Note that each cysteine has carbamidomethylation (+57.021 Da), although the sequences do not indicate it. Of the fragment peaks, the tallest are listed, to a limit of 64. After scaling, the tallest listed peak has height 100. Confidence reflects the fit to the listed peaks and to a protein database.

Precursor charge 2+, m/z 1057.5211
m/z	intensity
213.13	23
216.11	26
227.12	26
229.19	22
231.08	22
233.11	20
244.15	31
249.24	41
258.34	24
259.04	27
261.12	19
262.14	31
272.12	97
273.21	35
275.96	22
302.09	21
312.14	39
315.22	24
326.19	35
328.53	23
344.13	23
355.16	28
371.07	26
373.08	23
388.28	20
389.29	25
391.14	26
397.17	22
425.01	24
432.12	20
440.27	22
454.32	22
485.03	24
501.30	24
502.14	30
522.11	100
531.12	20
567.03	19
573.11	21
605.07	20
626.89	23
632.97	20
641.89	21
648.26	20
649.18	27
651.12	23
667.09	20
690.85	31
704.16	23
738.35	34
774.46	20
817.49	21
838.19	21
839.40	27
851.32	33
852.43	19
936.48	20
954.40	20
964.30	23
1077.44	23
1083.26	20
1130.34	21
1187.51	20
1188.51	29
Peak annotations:
244.15,y2-H2O
249.24,a2
259.04,b2-H2O
262.14,y2
373.08,b3-H2O
391.14,b3
502.14,b4-H2O
522.11,y4
649.18,b5-H2O
738.35,y6
851.32,y7
852.43,y7 13C
1077.44,y9
Best candidate: EFNEFELQLLLSEPYDK, 0.99
PTMs: none | Theoretical neutral mass: 2113.0256 Da | Precursor mass error: +1.0 ppm | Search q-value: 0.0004 | Protein: Peptide chain release factor 2 (prfB, P28367) | Residues the ladder does not order: E1-N3, E4-Q8, S12-E13, P14-Y15, D16-K17

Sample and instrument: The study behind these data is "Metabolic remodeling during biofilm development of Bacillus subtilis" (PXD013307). This sample is of Bacillus subtilis subsp. subtilis NCIB 3610 = ATCC 6051 = DSM 10 origin. Sample details: strain: NCIB 3610; material: pellicle biofilm cells; time: 28 h. Protease for the digest: trypsin. Tandem mass spectra were obtained by HCD. Fragment masses are of low resolution, good to about 0.5 m/z.